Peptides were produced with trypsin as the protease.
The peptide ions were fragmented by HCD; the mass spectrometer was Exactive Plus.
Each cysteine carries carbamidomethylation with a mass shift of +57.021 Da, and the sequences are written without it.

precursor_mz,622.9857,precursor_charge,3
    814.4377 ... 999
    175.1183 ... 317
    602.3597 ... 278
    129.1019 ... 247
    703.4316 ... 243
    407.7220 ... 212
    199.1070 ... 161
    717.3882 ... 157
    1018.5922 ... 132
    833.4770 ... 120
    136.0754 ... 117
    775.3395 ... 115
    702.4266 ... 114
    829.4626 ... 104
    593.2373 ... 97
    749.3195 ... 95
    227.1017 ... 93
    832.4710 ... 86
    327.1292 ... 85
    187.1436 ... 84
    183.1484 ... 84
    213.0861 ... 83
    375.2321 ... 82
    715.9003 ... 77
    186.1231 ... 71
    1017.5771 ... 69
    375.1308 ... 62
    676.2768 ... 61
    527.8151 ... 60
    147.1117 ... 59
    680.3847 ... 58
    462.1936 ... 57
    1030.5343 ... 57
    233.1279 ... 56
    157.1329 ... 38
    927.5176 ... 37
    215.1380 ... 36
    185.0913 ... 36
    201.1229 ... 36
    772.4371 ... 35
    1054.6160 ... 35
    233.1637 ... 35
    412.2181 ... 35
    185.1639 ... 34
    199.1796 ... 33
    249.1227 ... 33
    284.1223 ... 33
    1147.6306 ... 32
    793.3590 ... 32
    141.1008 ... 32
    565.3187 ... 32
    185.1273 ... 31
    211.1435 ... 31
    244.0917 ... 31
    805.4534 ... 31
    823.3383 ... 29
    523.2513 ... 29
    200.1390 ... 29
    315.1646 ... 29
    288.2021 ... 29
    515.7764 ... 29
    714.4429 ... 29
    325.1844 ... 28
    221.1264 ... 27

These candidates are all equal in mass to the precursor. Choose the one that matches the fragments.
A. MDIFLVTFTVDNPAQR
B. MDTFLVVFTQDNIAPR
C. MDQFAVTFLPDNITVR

C fits best.

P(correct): 0.99
Matched peaks: 175.1183 = y1 +R | 375.2321 = y3 +TV | 602.3597 = y5 +NI | 717.3882 = y6 +D | 814.4377 = y7 +P | 407.7220 = y7++ | 927.5176 = y8 +L | 375.1308 = b3 +MDQ | 593.2373 = b5 +FA | 793.3590 = b7 +VT | 775.3395 = b7-H2O | 183.1484 = internal LP-CO | 185.0913 = internal PD-CO | 187.1436 = internal IT-CO | 201.1229 = internal VT | 211.1435 = internal LP | 213.0861 = internal PD | 215.1380 = internal IT | 221.1264 = internal TF-CO | 244.0917 = internal DQ | 249.1227 = internal TF | 327.1292 = internal PDN | 462.1936 = internal DQFA